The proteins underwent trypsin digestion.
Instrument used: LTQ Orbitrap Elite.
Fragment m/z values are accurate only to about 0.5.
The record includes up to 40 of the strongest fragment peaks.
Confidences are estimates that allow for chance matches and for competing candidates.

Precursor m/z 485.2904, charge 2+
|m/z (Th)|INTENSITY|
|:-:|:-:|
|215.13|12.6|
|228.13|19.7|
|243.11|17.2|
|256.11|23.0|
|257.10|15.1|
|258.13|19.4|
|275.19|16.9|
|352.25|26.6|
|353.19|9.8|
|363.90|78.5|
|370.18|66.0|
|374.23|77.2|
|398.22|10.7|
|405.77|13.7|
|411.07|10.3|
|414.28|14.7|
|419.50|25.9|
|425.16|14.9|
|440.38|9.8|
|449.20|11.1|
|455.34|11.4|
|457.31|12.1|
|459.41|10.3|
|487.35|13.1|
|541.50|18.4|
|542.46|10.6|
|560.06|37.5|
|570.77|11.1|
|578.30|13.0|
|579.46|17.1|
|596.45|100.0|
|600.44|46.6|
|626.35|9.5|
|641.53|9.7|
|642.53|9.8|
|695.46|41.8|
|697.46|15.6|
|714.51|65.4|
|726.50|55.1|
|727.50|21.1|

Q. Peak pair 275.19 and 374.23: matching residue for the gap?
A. Measured gap 99.04 versus residue mass 99.07: a match to valine (V).

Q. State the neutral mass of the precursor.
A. Computed: 968.566 Da. Method: (m/z − 1.00728) × 2.

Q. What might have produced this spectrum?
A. [+27.9949]-NINLIVQK
Confidence: good, 85%
Lower-ranked matches: none of these, speculative, 15%

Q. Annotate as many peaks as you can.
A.
a(2)+ 228.13
b(2)+ 256.11
y(2)-NH3+ 258.13
y(2)+ 275.19
b(3)-H2O+ 352.25
b(3)+ 370.18
y(3)+ 374.23
y(7)++ 414.28
a(4)+ 455.34
y(4)+ 487.35
b(5)-H2O+ 578.30
b(5)+ 596.45
y(5)+ 600.44
b(6)+ 695.46
y(6)-NH3+ 697.46
y(6)+ 714.51

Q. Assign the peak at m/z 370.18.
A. The peak at m/z 370.18 comes from b(3)+, that is, the first 3 residues (NIN), charge 1+.

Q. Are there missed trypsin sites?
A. None.

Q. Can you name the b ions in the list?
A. b2, b3, b5 and b6.

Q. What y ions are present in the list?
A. y2, y3, y4, y5, y6 and y7.